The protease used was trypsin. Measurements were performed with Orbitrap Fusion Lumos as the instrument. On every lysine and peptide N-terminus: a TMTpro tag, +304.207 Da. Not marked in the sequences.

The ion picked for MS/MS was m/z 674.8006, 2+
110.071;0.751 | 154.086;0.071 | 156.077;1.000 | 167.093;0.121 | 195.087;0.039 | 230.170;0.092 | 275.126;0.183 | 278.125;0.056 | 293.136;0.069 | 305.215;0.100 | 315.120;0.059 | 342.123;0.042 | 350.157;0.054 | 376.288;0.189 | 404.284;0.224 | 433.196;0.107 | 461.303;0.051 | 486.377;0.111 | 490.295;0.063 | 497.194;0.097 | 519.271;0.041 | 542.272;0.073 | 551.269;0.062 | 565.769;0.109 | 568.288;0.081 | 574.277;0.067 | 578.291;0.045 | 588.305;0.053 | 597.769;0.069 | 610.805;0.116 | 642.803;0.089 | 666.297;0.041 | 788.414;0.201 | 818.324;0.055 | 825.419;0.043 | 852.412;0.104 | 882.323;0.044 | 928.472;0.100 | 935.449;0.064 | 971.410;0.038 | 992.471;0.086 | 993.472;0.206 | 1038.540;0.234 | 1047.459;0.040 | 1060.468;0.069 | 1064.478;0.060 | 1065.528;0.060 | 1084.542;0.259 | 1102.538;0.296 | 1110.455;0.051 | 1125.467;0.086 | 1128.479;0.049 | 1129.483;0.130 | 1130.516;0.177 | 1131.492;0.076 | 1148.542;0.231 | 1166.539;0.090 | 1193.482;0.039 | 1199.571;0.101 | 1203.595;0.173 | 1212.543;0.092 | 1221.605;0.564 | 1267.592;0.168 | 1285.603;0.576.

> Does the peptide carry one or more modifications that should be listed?
Yes; oxidation on M3 and oxidation on M6.

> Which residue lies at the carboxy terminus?
Histidine, i.e. H.

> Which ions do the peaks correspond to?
{"156.077": "y1", "293.136": "y2", "350.157": "y3", "497.194": "y4", "404.284": "b1", "461.303": "b2", "852.412": "b5", "275.126": "y2-H2O", "433.196": "y4-CH4SO", "788.414": "b5-CH4SO", "935.449": "b6-CH4SO", "992.471": "b7-CH4SO", "376.288": "a1", "642.803": "p-CH4SO²⁺", "342.123": "internal M[Oxidation]GH", "110.071": "imm H", "305.215": "tag ion"}

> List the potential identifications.
VGM[Oxidation]EDM[Oxidation]GHH
Confidence: very strong
Alternative assignments: -

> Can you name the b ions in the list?
b1, b2 and b5.

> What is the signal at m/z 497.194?
The m/z 497.194 peak is y4, meaning the last 4 residues (MGHH), charge 1+.

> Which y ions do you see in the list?
y1, y2, y3 and y4.